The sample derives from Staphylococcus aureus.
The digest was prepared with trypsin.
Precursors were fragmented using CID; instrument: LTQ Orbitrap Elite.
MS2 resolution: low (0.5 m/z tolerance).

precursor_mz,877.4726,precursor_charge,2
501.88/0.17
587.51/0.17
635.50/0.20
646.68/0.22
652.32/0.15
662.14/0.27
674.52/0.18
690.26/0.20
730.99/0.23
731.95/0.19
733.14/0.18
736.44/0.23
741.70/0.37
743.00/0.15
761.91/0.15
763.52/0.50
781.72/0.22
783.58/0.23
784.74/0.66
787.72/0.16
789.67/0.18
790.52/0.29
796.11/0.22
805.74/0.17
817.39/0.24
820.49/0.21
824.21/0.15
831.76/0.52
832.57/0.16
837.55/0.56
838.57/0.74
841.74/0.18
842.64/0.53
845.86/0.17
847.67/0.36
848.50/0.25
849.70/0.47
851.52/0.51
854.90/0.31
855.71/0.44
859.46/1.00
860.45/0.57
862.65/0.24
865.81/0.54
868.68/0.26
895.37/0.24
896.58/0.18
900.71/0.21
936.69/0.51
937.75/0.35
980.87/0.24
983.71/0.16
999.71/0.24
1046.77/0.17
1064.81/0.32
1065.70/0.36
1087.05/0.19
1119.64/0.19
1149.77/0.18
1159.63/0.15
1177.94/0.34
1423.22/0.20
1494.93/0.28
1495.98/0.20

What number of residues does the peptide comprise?
It contains 15 residues.

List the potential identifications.
GELYNIKVTTPYDLK
Chance of being right: 99%

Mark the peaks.
y(5) at 635.50 | y(11)(2+) at 646.68 | y(6) at 736.44 | y(13)(2+) at 784.74 | y(7) at 837.55 | parent-H2O(2+) at 868.68 | b(8)-NH3 at 900.71 | y(8) at 936.69 | y(8) 13C at 937.75 | y(9)-H2O at 1046.77 | y(9) at 1064.81 | b(10) at 1119.64 | y(10) at 1177.94 | b(13) at 1494.93 | b(13) 13C at 1495.98

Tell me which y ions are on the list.
y5, y6, y7, y8, y9, y10, y11 and y13.